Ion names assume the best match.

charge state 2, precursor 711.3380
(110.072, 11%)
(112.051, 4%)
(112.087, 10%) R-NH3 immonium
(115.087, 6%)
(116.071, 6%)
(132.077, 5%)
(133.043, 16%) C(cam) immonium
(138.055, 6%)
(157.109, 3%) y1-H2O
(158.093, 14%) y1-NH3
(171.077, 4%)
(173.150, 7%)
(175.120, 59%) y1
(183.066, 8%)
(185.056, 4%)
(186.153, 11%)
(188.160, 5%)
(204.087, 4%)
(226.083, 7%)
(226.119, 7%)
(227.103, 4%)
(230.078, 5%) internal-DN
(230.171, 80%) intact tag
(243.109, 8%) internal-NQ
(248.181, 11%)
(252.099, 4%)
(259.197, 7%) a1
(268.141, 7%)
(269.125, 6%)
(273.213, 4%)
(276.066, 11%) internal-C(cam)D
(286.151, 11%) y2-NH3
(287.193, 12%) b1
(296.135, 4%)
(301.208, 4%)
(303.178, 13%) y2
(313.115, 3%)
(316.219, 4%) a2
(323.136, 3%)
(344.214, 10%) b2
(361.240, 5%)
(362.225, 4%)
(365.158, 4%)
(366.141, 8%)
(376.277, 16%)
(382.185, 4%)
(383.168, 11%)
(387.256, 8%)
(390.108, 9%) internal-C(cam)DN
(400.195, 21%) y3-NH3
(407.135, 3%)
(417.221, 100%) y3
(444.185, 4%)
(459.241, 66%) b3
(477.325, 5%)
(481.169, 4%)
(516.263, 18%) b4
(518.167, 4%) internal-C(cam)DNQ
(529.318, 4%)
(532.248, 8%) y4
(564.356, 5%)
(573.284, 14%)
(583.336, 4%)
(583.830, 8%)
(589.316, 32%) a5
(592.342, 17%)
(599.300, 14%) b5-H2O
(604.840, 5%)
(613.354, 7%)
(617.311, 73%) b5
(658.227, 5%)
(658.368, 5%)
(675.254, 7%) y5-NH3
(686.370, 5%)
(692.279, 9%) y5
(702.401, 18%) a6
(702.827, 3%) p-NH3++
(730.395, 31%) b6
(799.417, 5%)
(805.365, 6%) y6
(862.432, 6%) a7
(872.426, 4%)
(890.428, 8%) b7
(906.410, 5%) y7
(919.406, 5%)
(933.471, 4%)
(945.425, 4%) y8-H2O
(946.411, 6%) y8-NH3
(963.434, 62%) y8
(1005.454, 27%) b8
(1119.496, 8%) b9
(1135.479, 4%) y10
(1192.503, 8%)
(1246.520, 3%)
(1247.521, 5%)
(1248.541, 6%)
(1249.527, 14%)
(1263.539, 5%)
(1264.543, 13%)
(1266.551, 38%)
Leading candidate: (tmt)-GGN(deam)GTIC(cam)DNQR
Est. probability: 0.99
PTMs: a TMT 6/10/11-plex tag on the N-terminus, deamidation on N3 and carbamidomethylation on C7; Molecular formula: C52[13C]4H93N18[15N]O22S; Matched intensity: 67%; Cleavages seen: 10 of 10; Source protein: Dickkopf-related protein 3 (Dkk3, Q9QUN9)

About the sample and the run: Organism of origin: Mus musculus. The sample: strain: C57BL/6J; material: pancreatic islets.